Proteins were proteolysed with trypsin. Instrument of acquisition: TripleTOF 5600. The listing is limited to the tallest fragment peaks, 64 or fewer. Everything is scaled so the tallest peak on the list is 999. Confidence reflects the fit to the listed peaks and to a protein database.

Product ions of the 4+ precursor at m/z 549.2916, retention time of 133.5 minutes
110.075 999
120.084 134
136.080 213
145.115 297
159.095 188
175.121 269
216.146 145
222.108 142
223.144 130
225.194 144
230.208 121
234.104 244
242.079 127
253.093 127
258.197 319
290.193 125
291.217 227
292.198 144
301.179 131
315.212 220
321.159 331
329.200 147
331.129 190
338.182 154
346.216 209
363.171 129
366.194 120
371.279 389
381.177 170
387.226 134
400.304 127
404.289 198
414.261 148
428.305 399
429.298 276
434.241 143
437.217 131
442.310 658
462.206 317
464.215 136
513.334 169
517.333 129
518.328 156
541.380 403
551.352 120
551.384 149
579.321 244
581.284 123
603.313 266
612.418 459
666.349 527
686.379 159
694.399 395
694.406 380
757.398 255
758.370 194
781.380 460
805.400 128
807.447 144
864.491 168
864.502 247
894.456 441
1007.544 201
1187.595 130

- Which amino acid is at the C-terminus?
  It is arginine (R).

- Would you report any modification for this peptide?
  Yes, the peptide bears an iTRAQ 4-plex tag on the N-terminus.

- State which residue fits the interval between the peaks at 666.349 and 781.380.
  Measured gap 115.031 versus residue mass 115.027: a match to aspartate (D).

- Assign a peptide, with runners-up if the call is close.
  - [iTRAQ4plex]-LLAHDLGWHLLDSGAIYR	near certain, 99%

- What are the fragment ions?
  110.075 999 ?
120.084 134 ?
136.080 213 ?
145.115 297 ?
159.095 188 W immonium
175.121 269 y(1)
216.146 145 ?
222.108 142 ?
223.144 130 ?
225.194 144 ?
230.208 121 ?
234.104 244 ?
242.079 127 ?
253.093 127 ?
258.197 319 b(1)
290.193 125 b(4)²⁺
291.217 227 ?
292.198 144 ?
301.179 131 ?
315.212 220 ?
321.159 331 y(2)-NH3
329.200 147 ?
331.129 190 ?
338.182 154 y(2)
346.216 209 ?
363.171 129 ?
366.194 120 ?
371.279 389 b(2)
381.177 170 ?
387.226 134 ?
400.304 127 ?
404.289 198 ?
414.261 148 ?
428.305 399 ?
429.298 276 ?
434.241 143 b(10)³⁺
437.217 131 ?
442.310 658 b(3)
462.206 317 ?
464.215 136 ?
513.334 169 ?
517.333 129 ?
518.328 156 ?
541.380 403 ?
551.352 120 ?
551.384 149 ?
579.321 244 y(5)
581.284 123 ?
603.313 266 ?
612.418 459 ?
666.349 527 y(6)
686.379 159 ?
694.399 395 b(5)
694.406 380 ?
757.398 255 ?
758.370 194 ?
781.380 460 y(7)
805.400 128 ?
807.447 144 ?
864.491 168 ?
864.502 247 b(7)
894.456 441 y(8)
1007.544 201 y(9)
1187.595 130 ?

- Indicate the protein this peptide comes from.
  Cytidylate kinase (cmk, A0A2W1K665), residues 23 to 40.

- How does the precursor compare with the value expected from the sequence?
  The m/z calculates to 549.3027, so the error is -20.2 ppm.

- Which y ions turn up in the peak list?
  y1, y2, y5, y6, y7, y8 and y9.